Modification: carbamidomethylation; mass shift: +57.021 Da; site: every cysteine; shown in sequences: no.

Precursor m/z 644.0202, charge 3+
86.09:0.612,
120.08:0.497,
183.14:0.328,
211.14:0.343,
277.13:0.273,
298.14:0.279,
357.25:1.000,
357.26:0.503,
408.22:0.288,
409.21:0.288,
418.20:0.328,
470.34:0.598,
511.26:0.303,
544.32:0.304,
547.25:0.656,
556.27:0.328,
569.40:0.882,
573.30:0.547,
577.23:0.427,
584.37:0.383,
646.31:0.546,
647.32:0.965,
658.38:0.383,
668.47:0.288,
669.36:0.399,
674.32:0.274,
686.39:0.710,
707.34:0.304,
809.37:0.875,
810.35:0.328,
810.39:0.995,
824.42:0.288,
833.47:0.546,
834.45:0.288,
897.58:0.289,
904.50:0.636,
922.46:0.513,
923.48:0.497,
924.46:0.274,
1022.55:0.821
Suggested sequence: NPTLFIFAENDVVIPLK (0.99)
Molecular formula: C92H144N20O25; Error: -11.6 ppm; Intensity explained: 34%; Bond coverage: 8 of 16; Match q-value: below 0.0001; Source protein: Carboxymethylenebutenolidase homolog (CMBL, Q96DG6); Location: 169-185; Observed mass: 1929.039 Da; Order taken from the database: N1-F5, E9-D11, P15-K17
Peak assignments: y3 = 357.25 | b4-H2O = 408.22 | b4-NH3 = 409.21 | y4 = 470.34 | b5-NH3 = 556.27 | y5 = 569.40 | b5 = 573.30 | y6 = 668.47 | b6-NH3 = 669.36 | b6 = 686.39 | b7 = 833.47 | b8 = 904.50

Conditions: In terms of species, the sample is from Homo sapiens. Deep one-shot shotgun proteome profiling of an adult human dermal fibroblast cell line using a two-meter monolithic silica C18 capillary column without prefractionation. Triplicate measurements were merged to build a customised protein database for a project on iPS cells. Proteolytic enzyme: trypsin. Instrument of acquisition: TripleTOF 5600.